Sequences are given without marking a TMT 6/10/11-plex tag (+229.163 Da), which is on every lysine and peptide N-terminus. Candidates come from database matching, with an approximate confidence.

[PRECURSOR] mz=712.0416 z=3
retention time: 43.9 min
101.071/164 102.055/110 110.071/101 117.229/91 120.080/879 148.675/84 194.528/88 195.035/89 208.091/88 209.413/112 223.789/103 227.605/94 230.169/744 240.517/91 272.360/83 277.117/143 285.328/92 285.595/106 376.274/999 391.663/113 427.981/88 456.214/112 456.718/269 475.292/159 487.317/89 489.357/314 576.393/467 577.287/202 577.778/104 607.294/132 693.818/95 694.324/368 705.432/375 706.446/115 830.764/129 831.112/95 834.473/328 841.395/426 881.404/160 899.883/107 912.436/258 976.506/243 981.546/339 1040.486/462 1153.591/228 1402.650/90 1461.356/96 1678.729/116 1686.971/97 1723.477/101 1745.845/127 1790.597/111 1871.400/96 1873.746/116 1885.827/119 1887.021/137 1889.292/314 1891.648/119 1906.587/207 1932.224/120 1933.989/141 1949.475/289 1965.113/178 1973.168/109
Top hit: M[Oxidation]TESFAQLFEESLK (probable)
Formula: C90[13C]8H154N18[15N]2O30S
Precursor mass error: -1.9 ppm
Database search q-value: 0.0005
Observed mass: 2133.103 Da
Residues the ladder does not order: M1-E3
Fragment matches:
376.274: y1
489.357: y2
576.393: y3
705.432: y4
834.473: y5
981.546: y6
607.294: b3
694.324: b4
841.395: b5
912.436: b6
1040.486: b7
1153.591: b8
277.117: FE internal
101.071: imm Q
102.055: imm E
120.080: imm F
230.169: tag ion

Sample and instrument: Enzyme used for proteolysis: trypsin. The method of fragmentation was HCD.